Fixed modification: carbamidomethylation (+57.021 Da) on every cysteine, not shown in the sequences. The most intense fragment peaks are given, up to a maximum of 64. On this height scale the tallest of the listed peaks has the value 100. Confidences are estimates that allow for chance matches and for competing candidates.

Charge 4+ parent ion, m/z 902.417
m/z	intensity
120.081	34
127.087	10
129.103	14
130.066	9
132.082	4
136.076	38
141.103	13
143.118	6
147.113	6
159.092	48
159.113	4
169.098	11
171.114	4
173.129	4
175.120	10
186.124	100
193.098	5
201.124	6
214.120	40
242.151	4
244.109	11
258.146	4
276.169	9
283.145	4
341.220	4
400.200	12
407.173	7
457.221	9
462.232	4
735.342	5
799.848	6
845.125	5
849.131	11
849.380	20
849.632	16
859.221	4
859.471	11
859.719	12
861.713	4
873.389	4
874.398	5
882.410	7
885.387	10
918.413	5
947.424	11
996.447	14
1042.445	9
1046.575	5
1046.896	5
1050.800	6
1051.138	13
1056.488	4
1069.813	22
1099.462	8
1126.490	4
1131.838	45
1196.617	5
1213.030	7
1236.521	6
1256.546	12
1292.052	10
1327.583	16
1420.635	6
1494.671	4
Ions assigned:
175.12  y1 +R
276.17  y2 +T
462.23  y4 +GE
735.34  y6 +SW
882.41  y7 +F
1042.45  y8 +C
1236.52  y10 +GH
799.85  y13^2 +SQF
1099.46  y18^2
1213.03  y21^2 +GGL
1256.55  y22^2 +S
1292.05  y23^2 +A
861.71  y23^3
1327.58  y24^2 +A
885.39  y24^3
918.41  y25^3 +V
1420.64  y26^2 +S
947.42  y26^3
996.45  y27^3 +F
1050.80  y28^3 +Y
1069.81  y29^3 +G
1131.84  y30^3 +W
849.13  y30^4
214.12  b2 +NV
400.20  b3 +W
457.22  b4 +G
186.12  a2
143.12  internal-VA-CO
171.11  internal-VA
242.15  internal-VAA
244.11  internal-WG
258.15  internal-SVA
407.17  internal-WGY
120.08  immonium F
136.08  immonium Y
159.09  immonium W
849.38  y30^4 isotope
849.63  y30^4 2nd isotope
1051.14  y28^3 isotope
Candidate: NVWGYFSVAASGGLHEFADSQFGHCFSWGETR
How sure: 99%
Bond coverage: 19 of 31
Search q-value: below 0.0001
Neutral mass: 3605.639 Da
Order taken from the database: N1-V2, G12-L14, H15-D19, S20-F22, G23-H24, S27-W28, G29-E30

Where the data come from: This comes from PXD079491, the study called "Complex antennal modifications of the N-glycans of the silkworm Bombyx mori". This sample is of Bombyx mori origin. Sample conditions: extract: HILIC glycopeptide enrichment, trypsin in-solution digest. The peptides come from proteins digested with trypsin. Mass spectrometer: Q Exactive HF. Fragmentation method: HCD.